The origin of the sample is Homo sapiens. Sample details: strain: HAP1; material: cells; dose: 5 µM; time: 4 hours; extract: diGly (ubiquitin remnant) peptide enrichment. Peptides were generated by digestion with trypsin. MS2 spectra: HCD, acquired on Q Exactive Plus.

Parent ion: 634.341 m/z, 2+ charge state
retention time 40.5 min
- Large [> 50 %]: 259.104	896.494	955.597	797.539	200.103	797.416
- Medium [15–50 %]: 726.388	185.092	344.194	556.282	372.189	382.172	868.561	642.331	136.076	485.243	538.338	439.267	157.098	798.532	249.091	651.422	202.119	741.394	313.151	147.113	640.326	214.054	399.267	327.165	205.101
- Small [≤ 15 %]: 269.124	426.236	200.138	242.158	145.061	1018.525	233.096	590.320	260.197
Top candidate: SGNIVAGIANESK(+8.01) - confident
Share of listed intensity explained: 33%; Bond coverage: 7 of 12; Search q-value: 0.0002; Species: Homo sapiens; Neutral mass: 1266.667 Da
Labelled peaks: 145.06 = b2+, 242.16 = y2+, 259.10 = b3+, 344.19 = a4+, 372.19 = b4+, 485.24 = y4+, 556.28 = y5+, 726.39 = y7+, 896.49 = y9+